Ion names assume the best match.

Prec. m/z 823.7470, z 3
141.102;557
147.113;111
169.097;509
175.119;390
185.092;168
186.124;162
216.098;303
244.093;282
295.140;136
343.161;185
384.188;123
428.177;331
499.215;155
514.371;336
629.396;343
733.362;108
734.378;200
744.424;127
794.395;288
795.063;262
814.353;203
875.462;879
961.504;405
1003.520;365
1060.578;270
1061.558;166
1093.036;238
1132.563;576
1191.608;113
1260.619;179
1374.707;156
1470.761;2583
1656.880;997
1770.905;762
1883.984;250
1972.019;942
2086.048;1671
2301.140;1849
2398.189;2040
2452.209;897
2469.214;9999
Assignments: y1 at 175.119; y4 at 514.371; y5 at 629.396; y6 at 744.424; y7 at 875.462; y8 at 1003.520; y9 at 1132.563; y10 at 1260.619; y12 at 1470.761; y15 at 1770.905; y16 at 1883.984; y18 at 2086.048; y20 at 2301.140; y21 at 2398.189; b2 at 169.097; b4 at 384.188; b5 at 499.215; b8 at 814.353; b12-18 at 1191.608; a2 at 141.102; precursor at 2469.214; internal PS at 185.092; internal GK at 186.124; internal SQ at 216.098; internal QD at 244.093; internal PSQD at 428.177
Interpretation: APSQDSLDGKPLQEQMDDLLLR
Confidence in the match: 99%
Modified residues: none
Elemental formula: C104H173N29O38S
Theoretical neutral mass: 2468.2217 Da
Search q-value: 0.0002
Protein: Eukaryotic translation initiation factor 2D (Eif2d, Q61211)
Protein's organism: Mus musculus
Observed mass: 2468.219 Da
Order taken from the database: S3-Q4, G9-K10, P11-L12

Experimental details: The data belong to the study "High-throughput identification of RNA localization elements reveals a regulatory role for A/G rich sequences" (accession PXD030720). This one is from Mus musculus. Conditions of this sample: material: RNA pull-down eluate from differentiated neuronal cell lysate; extract: desthiobiotinylated RNA affinity purification. Enzyme: trypsin. The experiment used Q Exactive HF as its mass spectrometer. Processing: isotope clusters collapsed and converted to charge 1; other peaks left as measured.